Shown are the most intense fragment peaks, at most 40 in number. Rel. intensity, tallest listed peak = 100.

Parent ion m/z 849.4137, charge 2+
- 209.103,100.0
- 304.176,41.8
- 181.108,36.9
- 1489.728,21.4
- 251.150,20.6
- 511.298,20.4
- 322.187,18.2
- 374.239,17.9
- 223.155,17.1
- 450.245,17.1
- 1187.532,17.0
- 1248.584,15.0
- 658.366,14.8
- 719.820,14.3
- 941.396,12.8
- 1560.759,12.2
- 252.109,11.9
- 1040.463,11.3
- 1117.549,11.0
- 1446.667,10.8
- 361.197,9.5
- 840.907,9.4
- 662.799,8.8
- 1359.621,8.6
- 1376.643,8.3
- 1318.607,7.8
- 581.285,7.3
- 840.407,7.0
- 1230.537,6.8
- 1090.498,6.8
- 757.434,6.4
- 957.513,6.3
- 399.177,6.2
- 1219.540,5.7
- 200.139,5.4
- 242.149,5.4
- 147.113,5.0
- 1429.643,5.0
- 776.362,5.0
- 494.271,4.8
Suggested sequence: HALQMC[Carbamidomethyl]AEVFHNLK
Confidence: very high
Runners-up: n/a
Modifications: carbamidomethylation on C6
Elemental formula: C74H116N22O20S2
Calculated mass: 1696.8178 Da
Precursor mass error: -2.9 ppm
Backbone bonds with an ion: 12 of 13
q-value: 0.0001
Source protein: Enolase (eno, A3DBQ5)
Position in protein: 180-193
Organism: Acetivibrio thermocellus
Measured neutral mass: 1696.813 Da
Fragment matches:
- 209.103,100.0 = b2
- 304.176,41.8 = b3-H2O
- 181.108,36.9 = a2
- 1489.728,21.4 = y12
- 251.150,20.6 = none
- 511.298,20.4 = y4
- 322.187,18.2 = b3
- 374.239,17.9 = y3
- 223.155,17.1 = none
- 450.245,17.1 = b4
- 1187.532,17.0 = b10
- 1248.584,15.0 = y10
- 658.366,14.8 = y5
- 719.820,14.3 = b12²⁺
- 941.396,12.8 = b8
- 1560.759,12.2 = y13
- 252.109,11.9 = int. HN
- 1040.463,11.3 = b9
- 1117.549,11.0 = y9
- 1446.667,10.8 = none
- 361.197,9.5 = none
- 840.907,9.4 = precursor-NH3²⁺
- 662.799,8.8 = b11²⁺
- 1359.621,8.6 = y11-NH3
- 1376.643,8.3 = y11
- 1318.607,7.8 = none
- 581.285,7.3 = b5
- 840.407,7.0 = precursor-H2O²⁺
- 1230.537,6.8 = none
- 1090.498,6.8 = none
- 757.434,6.4 = y6
- 957.513,6.3 = y8
- 399.177,6.2 = int. FHN
- 1219.540,5.7 = none
- 200.139,5.4 = none
- 242.149,5.4 = int. LQ
- 147.113,5.0 = y1
- 1429.643,5.0 = none
- 776.362,5.0 = b13²⁺
- 494.271,4.8 = y4-NH3

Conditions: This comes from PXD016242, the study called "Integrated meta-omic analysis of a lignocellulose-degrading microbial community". A cellulose-degrading, methane-producing microbial consortium (SEM1b) enriched from a biogas reactor was grown on spruce cellulose and sampled over its life cycle at eight time points in triplicate flasks. Metaproteomics, with metatranscriptomics and metabolomics, was used to estimate absolute protein and RNA levels and protein-to-RNA ratios per population over time. Recorded for this sample: organism: SEM1b microbial consortium (Ruminiclostridium thermocellum, Coprothermobacter proteolyticus, Methanothermobacter thermautotrophicus and others); material: cells from culture; medium: spruce cellulose medium; time: 18 h. Protease for the digest: trypsin. Recorded with HCD fragmentation (instrument: Q Exactive).